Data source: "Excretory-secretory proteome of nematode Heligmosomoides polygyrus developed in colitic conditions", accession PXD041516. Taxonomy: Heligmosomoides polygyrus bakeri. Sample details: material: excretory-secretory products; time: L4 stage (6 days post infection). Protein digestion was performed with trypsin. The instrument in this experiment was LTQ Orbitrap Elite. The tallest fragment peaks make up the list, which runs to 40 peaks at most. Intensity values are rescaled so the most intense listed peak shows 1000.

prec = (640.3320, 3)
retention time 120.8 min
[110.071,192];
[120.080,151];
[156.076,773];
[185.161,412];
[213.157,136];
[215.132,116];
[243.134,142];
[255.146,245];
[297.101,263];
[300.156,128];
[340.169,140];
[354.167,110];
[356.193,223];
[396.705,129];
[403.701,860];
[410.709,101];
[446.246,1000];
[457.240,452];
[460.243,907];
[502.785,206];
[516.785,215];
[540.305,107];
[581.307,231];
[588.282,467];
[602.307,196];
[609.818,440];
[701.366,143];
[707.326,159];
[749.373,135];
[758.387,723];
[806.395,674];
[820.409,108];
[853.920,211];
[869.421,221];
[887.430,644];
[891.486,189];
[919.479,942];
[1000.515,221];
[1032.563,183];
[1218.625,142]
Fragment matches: 156.08 y1 +H, 255.15 y2 +V, 356.19 y3 +T, 457.24 y4 +T, 588.28 y5 +M, 701.37 y6 +L, 758.39 y7 +G, 887.43 y8 +E, 1000.52 y9 +I, 853.92 y15²⁺, 213.16 b2 +VI, 602.31 b5 +HDH, 749.37 b6 +F, 806.40 b7 +G, 403.70 b7²⁺, 919.48 b8 +I, 460.24 b8²⁺, 1032.56 b9 +I, 516.79 b9²⁺, 581.31 b10²⁺ +E, 1218.63 b11 +G, 609.82 b11²⁺, 869.42 y8-H2O, 891.49 a8, 243.13 int. IE, 300.16 int. IEG, 110.07 imm. H, 120.08 imm. F
Possible identities:
1. VIHDHFGIIEGLMTTVH: 0.99
PTMs: none
Precursor mass error: -1.5 ppm
Matched intensity: 78%
Cleavages seen: 13 of 16
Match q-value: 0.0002
Protein match: Glyceraldehyde-3-phosphate dehydrogenase (HPBE_LOCUS4042, A0A3P7XJP6)
Position in protein: 169-185
Precursor neutral mass: 1917.974 Da
Termini: one end was not made by the enzyme